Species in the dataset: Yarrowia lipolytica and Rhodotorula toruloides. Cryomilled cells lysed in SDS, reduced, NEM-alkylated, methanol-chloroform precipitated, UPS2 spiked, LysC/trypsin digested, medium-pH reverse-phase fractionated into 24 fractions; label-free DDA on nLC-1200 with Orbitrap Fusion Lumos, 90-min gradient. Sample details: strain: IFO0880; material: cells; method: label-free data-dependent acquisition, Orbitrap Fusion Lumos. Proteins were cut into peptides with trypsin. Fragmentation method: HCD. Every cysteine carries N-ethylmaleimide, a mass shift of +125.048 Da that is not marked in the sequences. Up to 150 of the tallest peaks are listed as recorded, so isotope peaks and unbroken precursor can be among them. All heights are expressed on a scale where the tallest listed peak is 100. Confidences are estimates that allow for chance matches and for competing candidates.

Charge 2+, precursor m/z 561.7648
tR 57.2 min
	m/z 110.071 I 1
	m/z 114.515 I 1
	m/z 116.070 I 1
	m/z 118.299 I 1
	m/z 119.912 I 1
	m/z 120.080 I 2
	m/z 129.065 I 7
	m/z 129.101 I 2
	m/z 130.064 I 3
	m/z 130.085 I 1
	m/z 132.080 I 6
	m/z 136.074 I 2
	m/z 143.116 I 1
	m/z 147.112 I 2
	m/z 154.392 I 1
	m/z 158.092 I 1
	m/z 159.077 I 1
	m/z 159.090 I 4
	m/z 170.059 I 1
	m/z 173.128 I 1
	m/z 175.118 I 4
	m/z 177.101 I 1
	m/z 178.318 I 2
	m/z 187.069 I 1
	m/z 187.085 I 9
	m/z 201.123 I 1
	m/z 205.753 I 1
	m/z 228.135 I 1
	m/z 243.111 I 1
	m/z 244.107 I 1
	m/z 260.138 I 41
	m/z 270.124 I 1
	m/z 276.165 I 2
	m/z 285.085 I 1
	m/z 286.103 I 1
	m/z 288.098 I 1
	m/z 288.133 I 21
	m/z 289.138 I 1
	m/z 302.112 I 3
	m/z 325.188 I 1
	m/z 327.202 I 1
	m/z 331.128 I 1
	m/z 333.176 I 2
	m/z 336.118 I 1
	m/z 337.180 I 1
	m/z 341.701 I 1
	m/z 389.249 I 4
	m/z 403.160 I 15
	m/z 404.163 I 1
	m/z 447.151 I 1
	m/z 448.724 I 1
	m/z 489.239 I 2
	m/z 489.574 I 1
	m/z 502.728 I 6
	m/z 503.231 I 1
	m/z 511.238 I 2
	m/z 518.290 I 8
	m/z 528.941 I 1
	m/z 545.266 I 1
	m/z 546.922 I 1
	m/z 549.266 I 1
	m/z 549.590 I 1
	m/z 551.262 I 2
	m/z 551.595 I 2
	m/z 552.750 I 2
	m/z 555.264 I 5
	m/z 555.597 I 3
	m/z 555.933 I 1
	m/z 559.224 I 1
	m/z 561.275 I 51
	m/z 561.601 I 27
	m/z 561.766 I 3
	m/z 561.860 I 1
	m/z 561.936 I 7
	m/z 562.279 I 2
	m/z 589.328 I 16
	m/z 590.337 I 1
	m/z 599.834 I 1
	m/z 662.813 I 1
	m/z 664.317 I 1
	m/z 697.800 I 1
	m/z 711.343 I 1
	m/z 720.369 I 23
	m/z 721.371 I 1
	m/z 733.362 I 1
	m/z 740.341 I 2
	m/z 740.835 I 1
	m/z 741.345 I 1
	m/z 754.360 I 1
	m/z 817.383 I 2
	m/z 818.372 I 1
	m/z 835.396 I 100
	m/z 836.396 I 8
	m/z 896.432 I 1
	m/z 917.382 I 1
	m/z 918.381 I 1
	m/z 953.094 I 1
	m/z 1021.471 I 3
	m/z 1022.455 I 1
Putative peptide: TWDMAEITR
Est. probability: 99%
Lower-ranked matches: none found
Mods: none; Formula: C48H75N13O16S; Monoisotopic mass: 1121.5175 Da; Explained intensity: 59%; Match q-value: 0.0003; Measured neutral mass: 1121.515 Da
Peak labels: 835.396 is y7 | 260.138 is a2 | 720.369 is y6 | 288.133 is b2 | 589.328 is y5 | 403.160 is b3 | 836.396 is y7 13C | 518.290 is y4 | 502.728 is y8-17^2+ | 175.118 is y1 | 389.249 is y3 | 159.090 is W immonium | 1021.471 is y8 | 302.112 is internal WD | 561.766 is precursor^2+ | 276.165 is y2 | 511.238 is y8^2+ | 817.383 is y7-18 | 289.138 is b2 13C | 721.371 is y6 13C | 270.124 is b2-18 | 447.151 is internal DMAE | 503.231 is y8-17^2+ 13C | 590.337 is y5 13C | 404.163 is b3 13C | 818.372 is y7-17 | 158.092 is y1-17